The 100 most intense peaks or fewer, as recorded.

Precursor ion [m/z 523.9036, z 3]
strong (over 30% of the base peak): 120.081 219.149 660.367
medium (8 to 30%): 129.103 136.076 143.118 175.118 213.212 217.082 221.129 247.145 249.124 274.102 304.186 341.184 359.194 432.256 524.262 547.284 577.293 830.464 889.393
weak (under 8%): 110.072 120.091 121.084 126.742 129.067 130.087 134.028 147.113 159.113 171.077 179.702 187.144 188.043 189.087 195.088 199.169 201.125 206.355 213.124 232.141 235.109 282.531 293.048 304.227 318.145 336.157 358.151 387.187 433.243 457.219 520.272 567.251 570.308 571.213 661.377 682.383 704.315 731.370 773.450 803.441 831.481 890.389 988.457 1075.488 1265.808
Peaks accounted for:
| m/z | ion |
|---|---|
| 147.11 | y1 +K |
| 433.24 | y4 +ATN |
| 520.27 | y5 +S |
| 577.29 | y6 +G |
| 195.09 | b2 +GH |
| 358.15 | b3 +Y |
| 457.22 | b4 +V |
| 570.31 | b5 +L |
| 129.10 | y1-H2O |
| 130.09 | y1-NH3 |
| 110.07 | immonium H |
| 120.08 | immonium F |
| 136.08 | immonium Y |
| 121.08 | immonium F iso1 |
Best match: GHYVLC(cm)DFGSATNK, probability 0.99
Monoisotopic mass: 1568.6929 Da; Precursor mass error: -2.5 ppm; Share of listed intensity explained: 30%; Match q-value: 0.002; Observed mass: 1568.689 Da; Stretches of unproven order: G1-H2, C6-F8, A11-N13

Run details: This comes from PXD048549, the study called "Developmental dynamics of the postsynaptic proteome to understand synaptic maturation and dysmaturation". Species listed for the study: Callithrix jacchus and Mus musculus. Recorded for this sample: health: normal; time: adult; extract: postsynaptic density fraction. Proteolytic enzyme: trypsin. Which instrument and fragmentation? Q Exactive HF-X and HCD.